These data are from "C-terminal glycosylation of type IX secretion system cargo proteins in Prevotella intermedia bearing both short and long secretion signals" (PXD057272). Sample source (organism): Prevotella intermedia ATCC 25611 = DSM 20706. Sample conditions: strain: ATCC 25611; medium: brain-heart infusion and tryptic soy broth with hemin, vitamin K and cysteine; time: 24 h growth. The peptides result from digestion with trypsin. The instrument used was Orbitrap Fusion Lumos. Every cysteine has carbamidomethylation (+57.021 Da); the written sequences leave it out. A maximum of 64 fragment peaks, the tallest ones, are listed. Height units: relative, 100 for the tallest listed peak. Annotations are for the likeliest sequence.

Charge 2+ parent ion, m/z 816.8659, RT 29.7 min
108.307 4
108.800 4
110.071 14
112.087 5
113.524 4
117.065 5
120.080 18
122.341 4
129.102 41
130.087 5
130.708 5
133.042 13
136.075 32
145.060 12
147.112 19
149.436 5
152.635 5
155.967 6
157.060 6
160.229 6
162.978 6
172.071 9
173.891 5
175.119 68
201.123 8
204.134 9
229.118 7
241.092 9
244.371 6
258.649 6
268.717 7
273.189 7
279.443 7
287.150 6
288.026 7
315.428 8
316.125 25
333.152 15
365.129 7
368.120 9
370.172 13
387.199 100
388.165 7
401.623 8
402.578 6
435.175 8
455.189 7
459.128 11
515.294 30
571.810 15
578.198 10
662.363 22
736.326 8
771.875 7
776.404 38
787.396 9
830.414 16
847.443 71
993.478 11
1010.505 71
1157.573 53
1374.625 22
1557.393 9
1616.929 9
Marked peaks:
- y_1, 175.119
- y_3, 387.199
- y_4, 515.294
- y_5, 662.363
- y_6, 776.404
- y_7, 847.443
- y_8, 1010.505
- y_9, 1157.573
- y_11, 1374.625
- b_2, 145.060
- b_4, 316.125
- y_3-NH3, 370.172
- y_7-NH3, 830.414
- y_8-NH3, 993.478
- y_12-NH3 2+, 736.326
- b_3-H2O, 241.092
- b_5-NH3, 459.128
- a_2, 117.065
- GN internal, 172.071
- GCF internal, 365.129
- immonium R-NH3, 112.087
- immonium F, 120.080
- immonium C(cam), 133.042
- immonium Y, 136.075
Proposed sequence: SGNGCFYANFKPDR - confident, 99%
Molecular formula: C71H101N21O22S; Precursor mass error: +1.3 ppm; Backbone bonds with an ion: 11 of 13